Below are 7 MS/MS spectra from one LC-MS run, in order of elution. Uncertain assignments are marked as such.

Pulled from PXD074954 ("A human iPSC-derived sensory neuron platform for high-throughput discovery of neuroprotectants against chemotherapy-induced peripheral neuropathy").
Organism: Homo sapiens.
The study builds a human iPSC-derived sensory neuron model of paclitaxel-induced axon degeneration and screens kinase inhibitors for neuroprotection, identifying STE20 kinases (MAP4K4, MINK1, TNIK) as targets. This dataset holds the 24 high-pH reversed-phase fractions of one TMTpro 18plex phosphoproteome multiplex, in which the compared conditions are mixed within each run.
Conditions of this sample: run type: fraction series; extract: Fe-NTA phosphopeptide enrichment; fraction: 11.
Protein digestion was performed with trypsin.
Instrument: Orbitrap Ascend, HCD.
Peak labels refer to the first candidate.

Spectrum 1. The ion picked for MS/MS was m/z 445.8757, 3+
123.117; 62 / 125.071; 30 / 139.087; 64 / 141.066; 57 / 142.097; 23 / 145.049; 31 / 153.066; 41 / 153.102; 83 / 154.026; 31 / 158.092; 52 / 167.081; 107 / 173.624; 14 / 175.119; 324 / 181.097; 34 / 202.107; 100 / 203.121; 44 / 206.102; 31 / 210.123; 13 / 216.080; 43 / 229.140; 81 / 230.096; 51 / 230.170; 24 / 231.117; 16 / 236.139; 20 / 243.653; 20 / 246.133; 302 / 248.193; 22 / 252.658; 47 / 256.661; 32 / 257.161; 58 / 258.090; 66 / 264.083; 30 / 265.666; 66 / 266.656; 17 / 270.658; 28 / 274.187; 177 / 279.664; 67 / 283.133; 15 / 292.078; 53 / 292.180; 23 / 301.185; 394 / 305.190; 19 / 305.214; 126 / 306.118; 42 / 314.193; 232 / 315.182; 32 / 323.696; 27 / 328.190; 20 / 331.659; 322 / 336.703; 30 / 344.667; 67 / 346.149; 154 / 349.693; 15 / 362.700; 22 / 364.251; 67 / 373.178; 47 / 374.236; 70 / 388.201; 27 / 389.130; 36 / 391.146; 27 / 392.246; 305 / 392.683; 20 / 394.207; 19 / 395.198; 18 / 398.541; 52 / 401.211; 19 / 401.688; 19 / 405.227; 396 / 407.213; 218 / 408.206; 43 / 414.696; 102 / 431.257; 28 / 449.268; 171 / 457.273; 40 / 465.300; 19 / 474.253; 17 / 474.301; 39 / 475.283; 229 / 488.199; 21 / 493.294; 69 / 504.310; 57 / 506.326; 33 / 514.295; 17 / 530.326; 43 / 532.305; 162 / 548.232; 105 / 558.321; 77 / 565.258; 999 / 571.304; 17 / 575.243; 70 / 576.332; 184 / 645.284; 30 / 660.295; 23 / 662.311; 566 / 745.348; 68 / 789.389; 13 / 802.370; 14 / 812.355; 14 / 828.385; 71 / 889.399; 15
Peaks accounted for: {"y1-NH3": 158.092, "y1": 175.119, "MV-CO internal": 203.121, "PC(cam)-CO internal": 230.096, "MV internal": 231.117, "y2-NH3": 257.161, "PC(cam) internal": 258.090, "C(cam)M-CO internal": 264.083, "y2": 274.187, "y4^2+": 283.133, "C(cam)M internal": 292.078, "whole tag": 305.214, "y5^2+": 331.659, "a1": 364.251, "y6-H3PO4^2+": 373.178, "y3-NH3": 388.201, "PC(cam)M internal": 389.130, "C(cam)MV internal": 391.146, "b1": 392.246, "y3": 405.227, "a2": 465.300, "b2-H2O": 475.283, "PC(cam)MV internal": 488.199, "b2": 493.294, "y4-NH3": 548.232, "y4": 565.258, "b3-H3PO4": 576.332, "y5-NH3": 645.284, "y5": 662.311, "y6-H3PO4": 745.348}
Rank 1: (tmtpro)-STT(ph)PC(cam)MVR
Probability: 99%

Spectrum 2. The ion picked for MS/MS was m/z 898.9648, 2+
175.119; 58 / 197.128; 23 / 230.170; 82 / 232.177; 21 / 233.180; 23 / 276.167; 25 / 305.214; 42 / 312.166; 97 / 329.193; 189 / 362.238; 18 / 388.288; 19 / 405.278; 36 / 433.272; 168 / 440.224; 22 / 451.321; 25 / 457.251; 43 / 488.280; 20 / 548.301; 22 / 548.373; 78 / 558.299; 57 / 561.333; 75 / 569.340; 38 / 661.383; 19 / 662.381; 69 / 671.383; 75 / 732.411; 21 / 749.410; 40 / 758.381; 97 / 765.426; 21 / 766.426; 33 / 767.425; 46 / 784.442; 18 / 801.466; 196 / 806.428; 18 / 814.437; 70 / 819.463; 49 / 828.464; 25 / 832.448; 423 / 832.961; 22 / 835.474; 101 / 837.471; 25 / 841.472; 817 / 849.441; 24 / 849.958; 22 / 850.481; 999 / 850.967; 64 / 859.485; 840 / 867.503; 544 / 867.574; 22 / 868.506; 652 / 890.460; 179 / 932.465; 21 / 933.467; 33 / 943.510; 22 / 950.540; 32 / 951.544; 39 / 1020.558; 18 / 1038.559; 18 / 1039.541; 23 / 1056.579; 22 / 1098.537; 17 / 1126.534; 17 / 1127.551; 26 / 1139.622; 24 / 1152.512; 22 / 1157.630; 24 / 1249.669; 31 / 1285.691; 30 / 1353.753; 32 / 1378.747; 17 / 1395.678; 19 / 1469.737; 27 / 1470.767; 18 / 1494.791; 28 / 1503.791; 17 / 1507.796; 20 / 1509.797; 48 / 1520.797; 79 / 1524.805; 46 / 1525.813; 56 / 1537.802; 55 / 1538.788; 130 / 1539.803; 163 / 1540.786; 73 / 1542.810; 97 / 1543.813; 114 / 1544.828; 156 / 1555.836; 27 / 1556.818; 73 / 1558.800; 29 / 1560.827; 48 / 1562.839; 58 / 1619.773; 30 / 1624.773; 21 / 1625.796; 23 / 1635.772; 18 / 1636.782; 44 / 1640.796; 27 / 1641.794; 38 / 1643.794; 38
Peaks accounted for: {"y1": 175.119, "whole tag": 305.214, "y3-NH3": 312.166, "y3": 329.193, "a1": 405.278, "b1": 433.272, "y4-NH3": 440.224, "y4": 457.251, "y5": 558.299, "b2": 561.333, "b3": 662.381, "y6": 671.383, "b4": 749.410, "b5-H3PO4": 832.448, "y8-NH3": 850.481, "y8": 867.503, "y9-H3PO4": 950.540}
Rank 1: (tmtpro)-QQTST(ph)PVLTQPGR
Probability: 98%

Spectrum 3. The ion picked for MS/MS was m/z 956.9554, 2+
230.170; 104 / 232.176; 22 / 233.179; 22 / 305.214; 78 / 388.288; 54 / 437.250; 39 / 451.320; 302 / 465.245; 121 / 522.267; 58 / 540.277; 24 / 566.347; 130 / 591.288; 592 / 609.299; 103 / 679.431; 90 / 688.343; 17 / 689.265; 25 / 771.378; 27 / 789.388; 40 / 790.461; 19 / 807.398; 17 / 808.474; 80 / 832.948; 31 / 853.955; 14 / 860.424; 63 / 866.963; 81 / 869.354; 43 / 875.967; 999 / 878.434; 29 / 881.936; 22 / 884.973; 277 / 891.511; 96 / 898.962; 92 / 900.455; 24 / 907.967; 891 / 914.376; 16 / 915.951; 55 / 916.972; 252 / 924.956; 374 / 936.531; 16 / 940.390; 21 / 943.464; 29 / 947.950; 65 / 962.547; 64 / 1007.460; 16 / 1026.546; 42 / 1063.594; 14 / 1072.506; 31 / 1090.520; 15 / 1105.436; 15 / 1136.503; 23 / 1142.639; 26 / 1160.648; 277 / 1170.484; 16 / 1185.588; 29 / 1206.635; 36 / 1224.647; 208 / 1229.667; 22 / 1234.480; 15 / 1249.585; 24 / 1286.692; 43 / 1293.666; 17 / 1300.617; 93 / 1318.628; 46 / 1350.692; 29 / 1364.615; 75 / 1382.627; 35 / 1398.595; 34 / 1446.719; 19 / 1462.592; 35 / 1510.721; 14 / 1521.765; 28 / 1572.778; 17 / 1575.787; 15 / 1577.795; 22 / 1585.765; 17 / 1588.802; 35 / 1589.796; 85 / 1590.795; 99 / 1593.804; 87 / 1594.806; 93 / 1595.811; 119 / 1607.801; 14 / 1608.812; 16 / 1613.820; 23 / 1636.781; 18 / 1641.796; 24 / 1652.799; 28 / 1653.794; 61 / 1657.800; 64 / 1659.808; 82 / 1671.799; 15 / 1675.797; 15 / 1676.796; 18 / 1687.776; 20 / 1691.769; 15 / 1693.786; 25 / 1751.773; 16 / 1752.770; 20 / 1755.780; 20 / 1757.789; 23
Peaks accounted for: {"whole tag": 305.214, "a1": 437.250, "y1": 451.320, "b1": 465.245, "b2": 522.267, "y2": 566.347, "b3-H3PO4": 591.288, "y3": 679.431, "b4-H3PO4": 688.343, "b3": 689.265, "b5-H3PO4": 789.388, "y4-H2O": 790.461, "y4": 808.474, "b6-H3PO4": 860.424, "b5-H2O": 869.354, "y5-CH4SO": 891.511, "precursor-H3PO4^2+": 907.967, "precursor-CH4SO^2+": 924.956, "b6-H2O": 940.390, "precursor-H2O^2+": 947.950, "y6-CH4SO": 962.547, "b7-H3PO4": 1007.460, "y6": 1026.546, "y7-CH4SO": 1063.594, "b7": 1105.436, "b8-H3PO4": 1136.503, "y8-CH4SO": 1160.648, "b8-CH4SO": 1170.484, "y8-H2O": 1206.635, "y8": 1224.647, "b8": 1234.480, "b9-H3PO4": 1249.585, "y9-H3PO4": 1293.666, "y10-H3PO4": 1350.692, "b10-H3PO4": 1364.615, "b10-CH4SO": 1398.595, "b10": 1462.592}
Rank 1: (tmtpro)-C(cam)GS(ph)PTAM(ox)EIDK(tmtpro)
Probability: 99%

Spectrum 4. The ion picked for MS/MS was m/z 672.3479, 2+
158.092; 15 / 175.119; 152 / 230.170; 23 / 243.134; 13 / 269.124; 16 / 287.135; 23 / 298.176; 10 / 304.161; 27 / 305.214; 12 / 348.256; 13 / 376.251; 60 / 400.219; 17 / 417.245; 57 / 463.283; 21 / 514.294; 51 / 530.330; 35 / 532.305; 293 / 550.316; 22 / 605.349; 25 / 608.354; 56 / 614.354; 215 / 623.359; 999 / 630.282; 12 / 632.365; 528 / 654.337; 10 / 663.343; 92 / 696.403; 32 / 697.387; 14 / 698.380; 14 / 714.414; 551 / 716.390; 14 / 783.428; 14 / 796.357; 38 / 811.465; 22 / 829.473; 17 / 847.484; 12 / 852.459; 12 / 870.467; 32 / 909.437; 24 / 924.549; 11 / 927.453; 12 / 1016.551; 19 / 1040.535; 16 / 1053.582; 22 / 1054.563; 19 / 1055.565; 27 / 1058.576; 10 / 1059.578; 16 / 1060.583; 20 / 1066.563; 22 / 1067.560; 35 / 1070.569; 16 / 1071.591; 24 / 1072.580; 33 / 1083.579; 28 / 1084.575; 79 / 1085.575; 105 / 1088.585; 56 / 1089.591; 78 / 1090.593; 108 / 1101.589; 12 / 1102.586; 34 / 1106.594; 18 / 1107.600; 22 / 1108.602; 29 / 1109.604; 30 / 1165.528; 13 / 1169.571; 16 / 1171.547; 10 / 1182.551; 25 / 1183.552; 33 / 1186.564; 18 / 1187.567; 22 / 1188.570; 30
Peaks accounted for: {"y1-NH3": 158.092, "y1": 175.119, "IE internal": 243.134, "y2-NH3": 287.135, "PSL internal": 298.176, "y2": 304.161, "whole tag": 305.214, "a1": 348.256, "b1": 376.251, "y3-NH3": 400.219, "y3": 417.245, "b2": 463.283, "y4": 530.330, "b3-H3PO4": 532.305, "precursor-H3PO4^2+": 623.359, "b3": 630.282, "precursor-H2O^2+": 663.343, "y6-H2O": 696.403, "y6-NH3": 697.387, "y6": 714.414, "b5-H3PO4": 716.390, "y7-H3PO4": 783.428, "b5-H2O": 796.357, "b6-H3PO4": 829.473, "y8-H3PO4": 870.467, "b6-H2O": 909.437, "b6": 927.453, "b7": 1040.535, "b8-H3PO4": 1071.591, "b8": 1169.571}
Rank 1: (tmtpro)-ASS(ph)PSLIER
Probability: 99%

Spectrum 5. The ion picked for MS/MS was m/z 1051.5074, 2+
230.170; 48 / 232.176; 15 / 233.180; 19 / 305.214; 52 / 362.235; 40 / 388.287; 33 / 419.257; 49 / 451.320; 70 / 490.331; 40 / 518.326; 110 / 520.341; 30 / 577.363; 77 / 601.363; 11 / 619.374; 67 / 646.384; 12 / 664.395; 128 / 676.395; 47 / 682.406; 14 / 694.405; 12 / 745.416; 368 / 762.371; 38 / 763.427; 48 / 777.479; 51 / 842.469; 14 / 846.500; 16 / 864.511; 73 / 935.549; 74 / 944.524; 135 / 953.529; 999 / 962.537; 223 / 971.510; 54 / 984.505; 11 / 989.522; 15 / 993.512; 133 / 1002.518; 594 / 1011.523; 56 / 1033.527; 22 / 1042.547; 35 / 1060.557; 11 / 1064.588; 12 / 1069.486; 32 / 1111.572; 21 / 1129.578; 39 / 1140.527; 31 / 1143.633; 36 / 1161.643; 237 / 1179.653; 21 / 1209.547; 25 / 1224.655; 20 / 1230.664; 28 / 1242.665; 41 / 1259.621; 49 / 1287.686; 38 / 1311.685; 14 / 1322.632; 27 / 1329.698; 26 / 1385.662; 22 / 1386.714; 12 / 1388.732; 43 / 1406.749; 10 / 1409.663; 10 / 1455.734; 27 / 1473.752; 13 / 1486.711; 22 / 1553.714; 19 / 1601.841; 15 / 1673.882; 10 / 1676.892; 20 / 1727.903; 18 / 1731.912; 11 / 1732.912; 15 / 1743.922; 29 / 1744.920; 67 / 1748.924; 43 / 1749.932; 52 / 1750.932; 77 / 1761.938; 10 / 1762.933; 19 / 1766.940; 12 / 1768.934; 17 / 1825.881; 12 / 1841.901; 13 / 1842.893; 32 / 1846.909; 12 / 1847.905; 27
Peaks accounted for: {"whole tag": 305.214, "b1": 362.235, "b2": 419.257, "y1": 451.320, "a3": 490.331, "b3": 518.326, "y2-H3PO4": 520.341, "y3-H3PO4": 577.363, "b4-H2O": 601.363, "b4": 619.374, "y4-H3PO4": 664.395, "b5": 676.395, "b6-H3PO4": 745.416, "y4": 762.371, "y5-H3PO4": 777.479, "b7-H3PO4": 842.469, "y6-H3PO4": 864.511, "y7-H3PO4": 935.549, "b8-H3PO4": 971.510, "precursor-H3PO4^2+": 1002.518, "y7": 1033.527, "b9-H3PO4": 1042.547, "y8-H3PO4": 1064.588, "b8": 1069.486, "b10-H3PO4": 1129.578, "b9": 1140.527, "y9-H3PO4": 1161.643, "b10-H2O": 1209.547, "b11-H3PO4": 1242.665, "y9": 1259.621, "b11-H2O": 1322.632, "b12-H3PO4": 1329.698, "y11-H3PO4": 1385.662, "b13-H3PO4": 1386.714, "b12-H2O": 1409.663, "y12-H3PO4": 1486.711, "b14-H3PO4": 1553.714}
Rank 1: (tmtpro)-GGVTGS(ph)PEASISGS(ph)K(tmtpro)
Probability: 99%

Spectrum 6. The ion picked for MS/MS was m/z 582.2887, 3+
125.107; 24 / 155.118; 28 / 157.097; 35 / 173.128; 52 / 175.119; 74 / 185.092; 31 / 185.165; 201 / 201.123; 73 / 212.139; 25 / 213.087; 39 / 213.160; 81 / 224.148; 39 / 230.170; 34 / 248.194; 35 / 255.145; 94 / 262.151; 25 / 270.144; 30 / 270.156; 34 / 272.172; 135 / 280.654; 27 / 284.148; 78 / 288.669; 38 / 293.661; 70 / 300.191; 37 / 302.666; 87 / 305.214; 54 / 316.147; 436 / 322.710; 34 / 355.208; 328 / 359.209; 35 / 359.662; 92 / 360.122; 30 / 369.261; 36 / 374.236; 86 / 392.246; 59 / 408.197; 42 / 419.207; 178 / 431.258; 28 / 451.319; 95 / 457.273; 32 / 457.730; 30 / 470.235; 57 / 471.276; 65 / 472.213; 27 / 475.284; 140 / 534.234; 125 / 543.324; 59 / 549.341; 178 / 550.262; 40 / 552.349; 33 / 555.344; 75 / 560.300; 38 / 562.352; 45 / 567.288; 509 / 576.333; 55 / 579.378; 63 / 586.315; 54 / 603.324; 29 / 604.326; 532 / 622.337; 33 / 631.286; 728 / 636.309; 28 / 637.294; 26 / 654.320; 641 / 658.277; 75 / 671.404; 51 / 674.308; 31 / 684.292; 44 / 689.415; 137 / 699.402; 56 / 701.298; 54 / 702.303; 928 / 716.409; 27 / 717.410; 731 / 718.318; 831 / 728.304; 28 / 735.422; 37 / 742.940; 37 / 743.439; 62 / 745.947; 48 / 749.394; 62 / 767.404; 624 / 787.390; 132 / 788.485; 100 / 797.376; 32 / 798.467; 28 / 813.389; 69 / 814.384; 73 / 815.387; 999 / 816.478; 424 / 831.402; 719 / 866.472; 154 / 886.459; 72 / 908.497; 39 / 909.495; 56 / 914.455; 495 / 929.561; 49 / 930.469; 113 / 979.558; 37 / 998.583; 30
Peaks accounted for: {"SP-CO internal": 157.097, "LS-CO internal": 173.128, "y1": 175.119, "SP internal": 185.092, "LV-CO internal": 185.165, "LS internal": 201.123, "PD internal": 213.087, "LV internal": 213.160, "y2-NH3": 255.145, "y2": 272.172, "y5-CH4SO^2+": 284.148, "VLS internal": 300.191, "whole tag": 305.214, "y5^2+": 316.147, "y3-CH4SO": 355.208, "y6^2+": 359.662, "PDM(ox) internal": 360.122, "b1": 392.246, "y3": 419.207, "y4-CH4SO": 470.235, "b2-H3PO4": 475.284, "y4": 534.234, "y5-CH4SO": 567.288, "b3-H3PO4": 604.326, "y5": 631.286, "y6-CH4SO": 654.320, "a3": 674.308, "b3-H2O": 684.292, "y6-NH3": 701.298, "b3": 702.303, "b4-H3PO4": 717.410, "y6": 718.318, "y7-CH4SO": 767.404, "a4": 787.390, "b4-H2O": 797.376, "y7-H2O": 813.389, "y7-NH3": 814.384, "b4": 815.387, "b5-H3PO4": 816.478, "y7": 831.402, "y8-CH4SO": 866.472, "a5": 886.459, "b5": 914.455, "b6-H3PO4": 929.561, "y8": 930.469, "y9-CH4SO": 979.558}
Rank 1: (tmtpro)-ST(ph)ELVLSPDM(ox)PR
Probability: 55%
Next best: (tmtpro)-S(ph)TELVLSPDM(ox)PR - 45%

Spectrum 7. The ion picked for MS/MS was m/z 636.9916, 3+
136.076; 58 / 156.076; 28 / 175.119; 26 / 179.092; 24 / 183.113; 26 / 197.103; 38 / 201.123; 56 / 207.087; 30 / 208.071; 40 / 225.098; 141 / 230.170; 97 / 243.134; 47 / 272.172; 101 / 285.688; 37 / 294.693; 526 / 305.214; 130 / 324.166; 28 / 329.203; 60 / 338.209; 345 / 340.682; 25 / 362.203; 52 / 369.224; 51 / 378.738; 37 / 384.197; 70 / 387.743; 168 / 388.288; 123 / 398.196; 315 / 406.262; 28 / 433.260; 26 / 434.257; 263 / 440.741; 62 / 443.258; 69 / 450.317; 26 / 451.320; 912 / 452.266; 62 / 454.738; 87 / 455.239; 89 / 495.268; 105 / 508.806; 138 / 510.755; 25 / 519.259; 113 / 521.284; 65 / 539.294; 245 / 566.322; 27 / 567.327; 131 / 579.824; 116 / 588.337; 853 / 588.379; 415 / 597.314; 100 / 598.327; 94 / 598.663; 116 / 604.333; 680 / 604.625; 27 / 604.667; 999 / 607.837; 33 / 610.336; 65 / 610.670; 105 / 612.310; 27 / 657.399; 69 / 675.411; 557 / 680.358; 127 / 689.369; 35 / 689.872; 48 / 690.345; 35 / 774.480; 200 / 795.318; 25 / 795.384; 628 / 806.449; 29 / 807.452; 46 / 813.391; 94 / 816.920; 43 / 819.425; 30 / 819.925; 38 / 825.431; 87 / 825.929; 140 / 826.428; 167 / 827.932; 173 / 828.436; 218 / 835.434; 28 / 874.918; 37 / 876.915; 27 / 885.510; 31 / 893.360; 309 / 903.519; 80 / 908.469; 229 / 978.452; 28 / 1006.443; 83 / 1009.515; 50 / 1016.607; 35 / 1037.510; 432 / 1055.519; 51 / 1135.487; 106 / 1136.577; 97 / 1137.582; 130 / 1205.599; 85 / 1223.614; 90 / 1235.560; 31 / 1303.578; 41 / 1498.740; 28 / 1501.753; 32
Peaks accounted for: {"imm Y": 136.076, "SH-CO internal": 197.103, "SH-H2O internal": 207.087, "SH internal": 225.098, "LE internal": 243.134, "y2^2+": 294.693, "whole tag": 305.214, "VSH internal": 324.166, "y3-H2O^2+": 329.203, "y3^2+": 338.209, "y4-H2O^2+": 378.738, "y4^2+": 387.743, "a1": 406.262, "b1": 434.257, "y5-H2O^2+": 443.258, "y1": 451.320, "y5^2+": 452.266, "y6^2+": 508.806, "y7^2+": 566.322, "y2": 588.379, "b2": 597.314, "precursor-H3PO4^3+": 604.333, "precursor-H3PO4^3+ iso1": 604.667, "y8-H3PO4^2+": 607.837, "y3-H2O": 657.399, "y3": 675.411, "b3-H3PO4": 680.358, "y9-H3PO4^2+": 689.369, "y9-H3PO4^2+ iso1": 689.872, "y4": 774.480, "b4-H3PO4": 795.384, "y5-H2O": 885.510, "b4": 893.360, "y5": 903.519, "b5-H3PO4": 908.469, "a5": 978.452, "b5": 1006.443, "y6": 1016.607, "b6-H3PO4": 1037.510, "b6": 1135.487, "b7-H3PO4": 1136.577, "b7-H3PO4 iso1": 1137.582, "b8-H3PO4": 1223.614, "b8-H2O": 1303.578}
Rank 1: (tmtpro)-EYT(ph)DLEVSHK(tmtpro)
Probability: 99%